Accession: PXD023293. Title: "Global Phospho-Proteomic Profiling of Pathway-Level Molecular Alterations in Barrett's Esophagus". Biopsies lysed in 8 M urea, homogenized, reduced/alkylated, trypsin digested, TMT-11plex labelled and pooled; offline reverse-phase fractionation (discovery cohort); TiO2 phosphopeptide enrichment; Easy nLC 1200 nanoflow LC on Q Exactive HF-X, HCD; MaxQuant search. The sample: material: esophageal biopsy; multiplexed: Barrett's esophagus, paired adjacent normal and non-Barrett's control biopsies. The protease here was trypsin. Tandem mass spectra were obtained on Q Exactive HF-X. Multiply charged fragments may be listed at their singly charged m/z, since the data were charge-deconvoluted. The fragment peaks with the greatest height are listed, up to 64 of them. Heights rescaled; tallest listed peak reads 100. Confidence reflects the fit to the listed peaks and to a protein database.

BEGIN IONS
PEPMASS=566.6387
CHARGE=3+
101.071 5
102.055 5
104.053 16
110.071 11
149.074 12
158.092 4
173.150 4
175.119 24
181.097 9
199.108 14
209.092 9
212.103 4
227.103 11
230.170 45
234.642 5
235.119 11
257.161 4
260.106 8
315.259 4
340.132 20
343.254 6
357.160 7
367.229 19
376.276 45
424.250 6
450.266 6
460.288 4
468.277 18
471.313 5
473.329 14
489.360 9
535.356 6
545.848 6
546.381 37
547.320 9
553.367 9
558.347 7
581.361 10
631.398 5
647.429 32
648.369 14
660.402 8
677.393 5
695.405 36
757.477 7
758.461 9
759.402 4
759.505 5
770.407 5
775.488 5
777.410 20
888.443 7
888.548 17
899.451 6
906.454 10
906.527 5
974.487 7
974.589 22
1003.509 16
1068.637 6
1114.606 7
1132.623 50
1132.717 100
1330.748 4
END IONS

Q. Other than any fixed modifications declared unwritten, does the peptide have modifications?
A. Yes, specifically a TMT 6/10/11-plex tag on the N-terminus.

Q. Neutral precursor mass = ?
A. Take the m/z, subtract 1.00728, multiply what remains by 3, and you get 1696.894 Da.

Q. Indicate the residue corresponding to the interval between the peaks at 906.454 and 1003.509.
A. Gap: 97.055 | Match: proline (P) | Residue mass: 97.053

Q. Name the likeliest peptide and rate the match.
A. (tmt)-HTLNPEETSSVVR [99%]

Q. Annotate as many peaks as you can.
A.
ion	m/z
imm(E)	102.06
imm(H)	110.07
y1-NH3	158.09
y1	175.12
whole tag	230.17
b2(2+)	234.64
y2-NH3	257.16
b1	367.23
b2-H2O	450.27
y4	460.29
b2	468.28
y5	547.32
a3	553.37
b3	581.36
y6	648.37
b4-H2O	677.39
b4	695.41
y7-H2O	759.40
y7	777.41
y8-H2O	888.44
y8	906.45
y9	1003.51

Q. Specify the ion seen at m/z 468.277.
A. m/z 468.277 is identified as b2, representing the first 2 residues (HT), charge 1+.